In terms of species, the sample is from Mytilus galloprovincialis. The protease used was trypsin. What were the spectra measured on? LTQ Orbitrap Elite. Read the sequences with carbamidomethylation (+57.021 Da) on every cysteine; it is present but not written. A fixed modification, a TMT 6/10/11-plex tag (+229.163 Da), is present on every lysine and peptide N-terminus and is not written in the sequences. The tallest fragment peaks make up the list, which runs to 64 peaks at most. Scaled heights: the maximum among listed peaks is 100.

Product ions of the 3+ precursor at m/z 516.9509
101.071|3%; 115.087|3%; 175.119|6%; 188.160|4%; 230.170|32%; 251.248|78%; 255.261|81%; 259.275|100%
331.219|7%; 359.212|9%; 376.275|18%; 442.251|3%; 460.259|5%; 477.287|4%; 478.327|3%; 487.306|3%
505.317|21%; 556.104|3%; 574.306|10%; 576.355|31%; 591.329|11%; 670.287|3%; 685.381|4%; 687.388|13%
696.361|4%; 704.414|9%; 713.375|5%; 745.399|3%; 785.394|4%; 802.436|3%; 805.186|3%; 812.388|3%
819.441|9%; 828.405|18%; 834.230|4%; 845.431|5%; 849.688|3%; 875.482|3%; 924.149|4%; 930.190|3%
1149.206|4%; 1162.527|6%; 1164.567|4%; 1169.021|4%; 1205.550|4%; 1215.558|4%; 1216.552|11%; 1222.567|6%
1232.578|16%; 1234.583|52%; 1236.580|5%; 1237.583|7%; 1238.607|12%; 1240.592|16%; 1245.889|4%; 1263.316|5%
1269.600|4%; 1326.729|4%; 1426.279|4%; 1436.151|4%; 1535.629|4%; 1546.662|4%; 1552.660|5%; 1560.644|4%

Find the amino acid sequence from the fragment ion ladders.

Neutral mass 1547.831 Da (precursor m/z 516.9509, 3+).

y ions read from the C-terminal end; the starting point is water plus a proton (19.018):
y1 376.275: +357.257 = K(+229.16)
y2 505.317: +129.042 = E
y3 576.355: +71.038 = A
y4 704.414: +128.059 = Q
y5 819.441: +115.027 = D
Taking the last y ion from MH+ leaves 729.40 = a gap, left open

b ladder, starting at 1.007 for a proton, read from the N-terminus:
b1 359.212: +358.205 = E with the terminal +229.16
b2 460.259: +101.047 = T
b3 574.306: +114.047 = N
b5 845.431: +271.125 = a gap that may be D + R (this step gives no order)

From b 574.306, y 819.441 and the neutral mass: 156.10 = R

Matched to ETNRDQAEK, 1547.831 Da calc.

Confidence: very strong
Annotated peaks:
230.170  intact tag
576.355  y3
505.317  y2
828.405  b5-NH3
376.275  y1
687.388  y4-NH3
574.306  b3
819.441  y5
359.212  b1
704.414  y4
331.219  a1
845.431  b5
713.375  b4-NH3
460.259  b2
487.306  y2-H2O
442.251  b2-H2O
101.071  Imm-Q